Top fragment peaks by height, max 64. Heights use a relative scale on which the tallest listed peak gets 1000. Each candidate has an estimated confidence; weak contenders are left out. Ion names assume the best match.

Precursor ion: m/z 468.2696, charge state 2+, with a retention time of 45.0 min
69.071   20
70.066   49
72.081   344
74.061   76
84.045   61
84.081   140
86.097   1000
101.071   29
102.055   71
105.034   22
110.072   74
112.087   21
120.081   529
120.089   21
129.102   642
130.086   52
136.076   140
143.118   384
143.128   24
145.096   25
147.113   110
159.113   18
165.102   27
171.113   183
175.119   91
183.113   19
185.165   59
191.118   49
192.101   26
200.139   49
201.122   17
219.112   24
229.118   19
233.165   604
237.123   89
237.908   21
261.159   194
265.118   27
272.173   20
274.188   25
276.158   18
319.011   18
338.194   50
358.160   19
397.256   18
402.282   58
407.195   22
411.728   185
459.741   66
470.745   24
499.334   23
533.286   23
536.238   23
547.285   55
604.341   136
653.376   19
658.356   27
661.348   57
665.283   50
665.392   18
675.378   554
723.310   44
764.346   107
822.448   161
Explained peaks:
* 147.113 = y1 +K
* 402.282 = y3 +RV
* 604.341 = y5 +SD
* 675.378 = y6 +A
* 338.194 = y6(2+)
* 822.448 = y7 +F
* 411.728 = y7(2+)
* 261.159 = b2 +IF
* 129.102 = y1-H2O
* 130.086 = y1-NH3
* 658.356 = y6-NH3
* 233.165 = a2
* 191.118 = int FA-CO
* 219.112 = int FA
* 72.081 = imm. V
* 84.081 = imm. K-NH3
* 86.097 = imm. L/I
* 112.087 = imm. R-NH3
* 120.081 = imm. F
Candidates: {"IFASDRVK": "99%"}
PTMs: none; Protein match: Protein translocase subunit SecA (secA, Q9LCT3); Position in protein: 597-604; Taxon: Pseudomonas aeruginosa; Observed mass: 934.525 Da; Order not shown by the fragments: S4-D5, R6-V7
Another precursor seems to contribute: AVVEEMEK [z=2] - b2 171.113, y2 276.158, y3 407.195, y4 536.238, y5 665.283, y6 764.346

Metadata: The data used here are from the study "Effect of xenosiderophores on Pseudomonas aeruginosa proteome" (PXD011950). The biological material was derived from Pseudomonas aeruginosa PAO1. Proteins were digested with trypsin. Mass spectrometer: Q Exactive.